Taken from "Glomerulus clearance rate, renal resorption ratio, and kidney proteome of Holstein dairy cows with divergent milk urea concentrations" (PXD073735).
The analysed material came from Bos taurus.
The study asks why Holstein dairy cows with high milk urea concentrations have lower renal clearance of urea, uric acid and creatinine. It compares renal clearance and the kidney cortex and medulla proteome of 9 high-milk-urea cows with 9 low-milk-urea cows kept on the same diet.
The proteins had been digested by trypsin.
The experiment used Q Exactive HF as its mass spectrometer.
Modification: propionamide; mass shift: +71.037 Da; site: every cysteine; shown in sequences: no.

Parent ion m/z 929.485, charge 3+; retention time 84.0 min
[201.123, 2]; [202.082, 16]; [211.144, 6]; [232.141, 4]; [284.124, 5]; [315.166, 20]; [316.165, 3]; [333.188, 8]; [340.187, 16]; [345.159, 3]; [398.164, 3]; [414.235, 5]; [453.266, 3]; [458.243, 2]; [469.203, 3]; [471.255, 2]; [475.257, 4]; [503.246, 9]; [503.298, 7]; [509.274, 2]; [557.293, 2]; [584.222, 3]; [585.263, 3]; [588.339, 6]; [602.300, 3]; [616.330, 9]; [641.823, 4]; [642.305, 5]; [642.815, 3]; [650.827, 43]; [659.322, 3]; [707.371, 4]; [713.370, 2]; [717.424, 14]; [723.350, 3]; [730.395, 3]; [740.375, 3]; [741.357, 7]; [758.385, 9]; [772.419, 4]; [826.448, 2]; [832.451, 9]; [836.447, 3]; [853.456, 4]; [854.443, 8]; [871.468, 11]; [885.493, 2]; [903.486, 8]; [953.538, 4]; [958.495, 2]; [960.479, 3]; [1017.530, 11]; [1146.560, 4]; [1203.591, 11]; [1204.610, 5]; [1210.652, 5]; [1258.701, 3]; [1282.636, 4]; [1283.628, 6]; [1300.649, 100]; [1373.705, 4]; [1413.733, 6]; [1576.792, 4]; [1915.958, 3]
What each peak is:
232.141,y2+ +GR
333.188,y3+ +T
503.298,y5+ +GL
717.424,y7+ +TL
832.451,y8+ +D
903.486,y9+ +A
1017.530,y10+ +N
509.274,y10++
1146.560,y11+ +E
1203.591,y12+ +G
1300.649,y13+ +P
650.827,y13++
1413.733,y14+ +L
707.371,y14++
1576.792,y15+ +Y
1915.958,y18+ +PLE
958.495,y18++
202.082,b2+ +SN
315.166,b3+ +L
414.235,b4+ +V
471.255,b5+ +G
602.300,b6+ +M
659.322,b7+ +G
758.385,b8+ +V
871.468,b9+ +I
1210.652,b12+ +PLE
1373.705,b13+ +Y
316.165,y3-NH3+
1282.636,y13-H2O+
1283.628,y13-NH3+
641.823,y13-H2O++
642.305,y13-NH3++
585.263,b6-NH3+
740.375,b8-H2O+
741.357,b8-NH3+
853.456,b9-H2O+
854.443,b9-NH3+
730.395,a8+
211.144,int(IP)
284.124,int(PGE)
340.187,int(PLE)
345.159,int(VGMG)
398.164,int(PGEN)
469.203,int(PGENA)
503.246,int(PLEY)
616.330,int(PLEYL)
Possible identities:
1) SNLVGMGVIPLEYLPGENADTLGLTGR: 0.99
Modifications: none | Elemental formula: C122H200N32O40S | Monoisotopic mass: 2785.4320 Da | Matched intensity: 88% | Bonds covered: 20 of 26 | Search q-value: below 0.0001 | From protein: Cytoplasmic aconitate hydratase (ACO1, Q0VCU1) | Location: 806-832 | Observed mass: 2785.433 Da